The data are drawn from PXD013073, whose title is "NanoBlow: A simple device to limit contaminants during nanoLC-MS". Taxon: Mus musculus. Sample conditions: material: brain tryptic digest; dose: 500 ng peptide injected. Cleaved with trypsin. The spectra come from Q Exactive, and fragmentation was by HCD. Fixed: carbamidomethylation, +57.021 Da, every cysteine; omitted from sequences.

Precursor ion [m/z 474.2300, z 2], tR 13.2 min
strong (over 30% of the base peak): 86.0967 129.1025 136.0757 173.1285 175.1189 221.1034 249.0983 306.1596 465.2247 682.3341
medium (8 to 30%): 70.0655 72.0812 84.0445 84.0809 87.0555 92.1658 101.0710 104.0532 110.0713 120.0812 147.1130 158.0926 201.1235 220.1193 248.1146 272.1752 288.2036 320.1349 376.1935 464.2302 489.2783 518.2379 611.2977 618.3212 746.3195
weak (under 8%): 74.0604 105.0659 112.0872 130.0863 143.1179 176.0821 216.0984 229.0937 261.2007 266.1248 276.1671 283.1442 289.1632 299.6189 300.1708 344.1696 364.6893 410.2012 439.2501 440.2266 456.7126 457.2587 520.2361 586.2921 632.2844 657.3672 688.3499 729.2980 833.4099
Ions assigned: y1 = 175.1189, y4 = 464.2302, y5 = 611.2977, y6 = 682.3341, y7(2+) = 410.2012, b2 = 266.1248, y1-NH3 = 158.0926, b2-H2O = 248.1146, b2-NH3 = 249.0983, b3-NH3 = 320.1349, a1 = 101.0710, prec-H2O(2+) = 465.2247, imm Q-NH3 = 84.0445, imm M = 104.0532, imm H = 110.0713, imm R-NH3 = 112.0872, imm F = 120.0812
Candidate: QHAFSMAR
Confidence: 99%
Theoretical neutral mass: 946.4443 Da
Explained intensity: 40%
Species: Mus musculus
Observed mass: 946.445 Da
Looks chimeric with: LSEELSGGR (2+, m/z 474.25): b2 = 201.1235, y3 = 289.1632, y4 = 376.1935, y5 = 489.2783, y6 = 618.3212